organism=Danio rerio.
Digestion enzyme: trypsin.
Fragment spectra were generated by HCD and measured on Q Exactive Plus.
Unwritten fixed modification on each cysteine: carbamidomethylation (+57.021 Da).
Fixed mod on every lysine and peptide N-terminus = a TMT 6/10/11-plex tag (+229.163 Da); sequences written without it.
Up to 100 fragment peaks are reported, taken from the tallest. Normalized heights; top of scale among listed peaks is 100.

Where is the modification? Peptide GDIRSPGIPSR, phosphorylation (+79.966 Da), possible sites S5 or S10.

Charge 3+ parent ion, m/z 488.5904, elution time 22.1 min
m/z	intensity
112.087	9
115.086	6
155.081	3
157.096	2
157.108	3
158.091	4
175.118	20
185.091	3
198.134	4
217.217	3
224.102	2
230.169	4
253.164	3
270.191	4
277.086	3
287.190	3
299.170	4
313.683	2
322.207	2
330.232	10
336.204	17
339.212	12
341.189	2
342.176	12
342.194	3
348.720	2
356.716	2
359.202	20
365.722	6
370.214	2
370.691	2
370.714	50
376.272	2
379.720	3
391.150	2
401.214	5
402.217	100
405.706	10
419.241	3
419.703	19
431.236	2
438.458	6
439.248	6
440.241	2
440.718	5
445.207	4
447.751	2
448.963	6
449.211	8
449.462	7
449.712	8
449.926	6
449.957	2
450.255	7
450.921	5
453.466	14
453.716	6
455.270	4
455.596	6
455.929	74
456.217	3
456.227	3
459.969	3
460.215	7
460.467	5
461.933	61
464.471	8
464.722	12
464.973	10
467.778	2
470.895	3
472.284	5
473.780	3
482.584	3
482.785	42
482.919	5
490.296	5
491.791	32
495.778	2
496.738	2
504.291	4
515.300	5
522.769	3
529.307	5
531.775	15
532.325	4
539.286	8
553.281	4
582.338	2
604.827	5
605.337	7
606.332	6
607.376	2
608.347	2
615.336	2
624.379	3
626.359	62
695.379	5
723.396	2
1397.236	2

Modified at S5: GDIRS(+79.97)PGIPSR. A modification at S5 accounts for y3 at 359.202, b5^2+ at 419.703 and y6 at 626.359, whereas one at S10 does not.

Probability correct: 0.99
Marked peaks: imm(R-NH3) at 112.087, internal-PG at 155.081, internal-PS-CO at 157.096, y1-H2O at 157.108, y1-NH3 at 158.091, y1 at 175.118, internal-PS at 185.091, tag ion at 230.169, internal-IR at 270.191, b1 at 287.190, y6^2+ at 313.683, b4^2+ at 336.204, y3-H2O at 341.189, y3-NH3 at 342.176, y3 at 359.202, b5-H3PO4^2+ at 370.714, b2 at 402.217, b6-H3PO4^2+ at 419.241, b5^2+ at 419.703, b7-H3PO4^2+ at 447.751, precursor-H3PO4^3+ at 455.929, y4 at 472.284, precursor-H2O^3+ at 482.584, y9-H3PO4^2+ at 482.785, b7^2+ at 496.738, b8-H3PO4^2+ at 504.291, b3 at 515.300, y9-H2O^2+ at 522.769, y5 at 529.307, y9^2+ at 531.775, b8^2+ at 553.281, y6-H2O at 608.347, y6 at 626.359, y7-H3PO4 at 695.379